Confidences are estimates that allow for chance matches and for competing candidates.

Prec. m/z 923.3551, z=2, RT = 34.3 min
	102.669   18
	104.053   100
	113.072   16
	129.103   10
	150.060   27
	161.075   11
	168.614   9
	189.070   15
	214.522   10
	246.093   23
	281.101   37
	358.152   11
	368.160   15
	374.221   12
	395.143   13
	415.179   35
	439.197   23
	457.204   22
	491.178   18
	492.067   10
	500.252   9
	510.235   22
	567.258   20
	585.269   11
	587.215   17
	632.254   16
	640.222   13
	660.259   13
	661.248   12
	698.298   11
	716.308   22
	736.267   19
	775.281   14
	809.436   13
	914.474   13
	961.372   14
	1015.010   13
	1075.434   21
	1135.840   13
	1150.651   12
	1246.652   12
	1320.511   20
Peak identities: [(104.053, "imm M"), (150.060, "y1"), (161.075, "int. GM-CO"), (189.070, "int. GM"), (246.093, "int. GMG"), (281.101, "y2"), (368.160, "b5-H2O"), (395.143, "y4"), (439.197, "b6-H2O"), (457.204, "b6"), (510.235, "b7-H2O"), (567.258, "b8-H2O"), (585.269, "b8"), (640.222, "y7"), (698.298, "b9-H2O"), (716.308, "b9"), (961.372, "b12"), (1075.434, "b14"), (1320.511, "b17")]
Ranking:
  EAAGGAAGMGGMGGMGGMGGMM (high, 90%)
PTMs: none
Elemental formula: C69H116N22O25S6
Theoretical neutral mass: 1844.6806 Da
Explained intensity: 58%
Bonds covered: 10 of 21
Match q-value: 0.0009
Protein: Chaperonin GroEL (groEL, A0A8S0XW11)
Position in protein: 525-546
Stretches of unproven order: E1-A6, A7-G8, G10-M12

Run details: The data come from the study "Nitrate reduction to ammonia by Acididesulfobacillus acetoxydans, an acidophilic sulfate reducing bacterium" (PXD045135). The specimen is from Acididesulfobacillus acetoxydans. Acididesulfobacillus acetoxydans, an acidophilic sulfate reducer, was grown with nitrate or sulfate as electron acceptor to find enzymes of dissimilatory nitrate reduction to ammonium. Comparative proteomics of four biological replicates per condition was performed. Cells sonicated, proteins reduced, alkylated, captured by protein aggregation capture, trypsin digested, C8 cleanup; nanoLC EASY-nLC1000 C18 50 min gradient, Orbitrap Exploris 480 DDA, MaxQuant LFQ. Experimental condition: strain: DSM 29876; material: cells; medium: anoxic basal medium with glycerol and yeast extract; time: mid-exponential phase; treatment: sulfate as electron acceptor (20 mM sulfate). Digested with trypsin. Acquired on Orbitrap Exploris 480 with HCD.